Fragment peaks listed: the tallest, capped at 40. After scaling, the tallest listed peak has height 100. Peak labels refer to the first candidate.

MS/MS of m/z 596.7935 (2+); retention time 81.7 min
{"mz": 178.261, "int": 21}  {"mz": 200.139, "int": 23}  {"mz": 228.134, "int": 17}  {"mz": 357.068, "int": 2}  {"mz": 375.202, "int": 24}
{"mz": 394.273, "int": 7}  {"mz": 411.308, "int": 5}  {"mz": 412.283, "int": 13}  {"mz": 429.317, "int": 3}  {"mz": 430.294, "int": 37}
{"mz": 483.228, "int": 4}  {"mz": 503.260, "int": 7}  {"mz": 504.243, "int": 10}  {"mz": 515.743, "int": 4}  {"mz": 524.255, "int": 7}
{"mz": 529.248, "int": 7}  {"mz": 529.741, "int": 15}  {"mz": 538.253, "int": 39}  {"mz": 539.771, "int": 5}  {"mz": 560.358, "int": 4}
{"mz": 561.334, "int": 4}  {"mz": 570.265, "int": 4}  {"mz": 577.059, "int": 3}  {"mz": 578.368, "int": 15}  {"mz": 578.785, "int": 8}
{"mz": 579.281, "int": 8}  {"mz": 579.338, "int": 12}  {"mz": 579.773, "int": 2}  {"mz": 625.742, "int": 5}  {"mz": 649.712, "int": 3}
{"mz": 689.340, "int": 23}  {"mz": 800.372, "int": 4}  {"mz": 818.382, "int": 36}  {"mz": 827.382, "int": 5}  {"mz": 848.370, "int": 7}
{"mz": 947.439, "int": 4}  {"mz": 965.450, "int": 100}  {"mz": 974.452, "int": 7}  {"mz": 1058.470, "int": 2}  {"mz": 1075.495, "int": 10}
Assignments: 503.260 y4; 689.340 y5; 818.382 y6; 965.450 y7; 483.228 y7^2; 539.771 y8^2; 228.134 b2; 375.202 b3; 504.243 b4; 827.382 b6; 974.452 b7; 1075.495 b8; 538.253 b8^2; 800.372 y6-18; 947.439 y7-18; 1058.470 b8-17; 529.248 b8-18^2; 529.741 b8-17^2; 200.139 a2
Match: NLFEWHFTV
Match probability: 99%
Formula: C59H77N13O14 | Precursor error: +1.0 ppm | Cleavages seen: 8 of 8 | Protein: Ubiquitin-conjugating enzyme E2 J1 (UBE2J1, Q9Y385) | Measured neutral mass: 1191.572 Da | Order not shown by the fragments: none

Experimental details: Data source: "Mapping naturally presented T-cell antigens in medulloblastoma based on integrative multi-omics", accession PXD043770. Species sampled: Homo sapiens. Sample conditions: material: brain tumor tissue; clinical group: medulloblastoma; extract: HLA class I immunoprecipitation (W6/32). Digestion enzyme: none used. Instrument used: Orbitrap Fusion Lumos. Fragmentation used: CID.